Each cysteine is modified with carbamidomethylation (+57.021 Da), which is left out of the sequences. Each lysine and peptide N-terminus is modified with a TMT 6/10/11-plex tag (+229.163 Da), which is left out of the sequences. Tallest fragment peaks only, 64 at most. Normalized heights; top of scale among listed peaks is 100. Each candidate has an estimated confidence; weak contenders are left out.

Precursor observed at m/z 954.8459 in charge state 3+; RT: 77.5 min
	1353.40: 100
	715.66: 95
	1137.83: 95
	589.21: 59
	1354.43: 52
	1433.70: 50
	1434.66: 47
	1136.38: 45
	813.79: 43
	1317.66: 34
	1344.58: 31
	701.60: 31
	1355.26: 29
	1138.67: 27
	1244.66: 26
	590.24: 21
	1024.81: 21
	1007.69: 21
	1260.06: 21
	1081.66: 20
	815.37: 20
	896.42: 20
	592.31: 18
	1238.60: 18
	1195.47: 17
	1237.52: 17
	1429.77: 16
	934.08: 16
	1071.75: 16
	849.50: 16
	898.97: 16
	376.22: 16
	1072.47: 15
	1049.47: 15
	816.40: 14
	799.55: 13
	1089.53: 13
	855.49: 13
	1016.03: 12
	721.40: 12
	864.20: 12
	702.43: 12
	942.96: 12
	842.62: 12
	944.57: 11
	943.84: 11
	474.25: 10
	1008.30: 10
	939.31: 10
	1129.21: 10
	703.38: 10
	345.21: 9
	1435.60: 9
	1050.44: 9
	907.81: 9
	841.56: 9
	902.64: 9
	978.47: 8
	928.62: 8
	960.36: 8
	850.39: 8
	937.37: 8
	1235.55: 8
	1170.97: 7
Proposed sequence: DEDLLEQKPVTSAEQESEK
How sure: secure
Other candidates: n/a
Mods: only the fixed ones | Molecular formula: C114[13C]12H207N26[15N]3O45 | Calculated monoisotopic mass: 2861.5114 Da | Mass error: +1.5 ppm | Observed mass: 2861.516 Da | Order not fixed by the main ion series: P9-V10, S17-E18
Ions assigned: b1 345.21, y1 376.22, b2 474.25, b3 589.21, b3 13C 590.24, y3 592.31, b8²⁺ 715.66, y4 721.40, b10²⁺ 813.79, b5 815.37, y5 849.50, y5 13C 850.39, b11²⁺ 864.20, y12²⁺ 896.42, b12-NH3²⁺ or b12-H2O²⁺ 898.97, b13-H2O²⁺ 934.08, b13²⁺ 942.96, b6 944.57, y6 978.47, b14²⁺ 1007.69, y14²⁺ 1024.81, y7 1049.47, y7 13C 1050.44, b15²⁺ 1071.75, b7 1072.47, y8 or b16²⁺ 1136.38, y16²⁺ 1137.83, y17²⁺ 1195.47, y9 1237.52, y18²⁺ 1260.06, b8 1429.77, y11 1433.70, y11 13C 1434.66

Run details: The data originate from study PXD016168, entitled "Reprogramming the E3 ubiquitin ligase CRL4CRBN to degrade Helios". Sample source (organism): Homo sapiens. Conditions of this sample: run type: fraction series; strain: Jurkat; material: cells; health: T-cell acute lymphoblastic leukemia cell line; time: 4 hours; tmt channels: vehicle (DMSO) x3, ALV1 1 µM, ALV2 1 µM; fraction: 4. Enzymatic digestion was performed using trypsin. Mass spectrometer Orbitrap Fusion Lumos, fragmentation CID. MS2 resolution: low (0.5 m/z tolerance).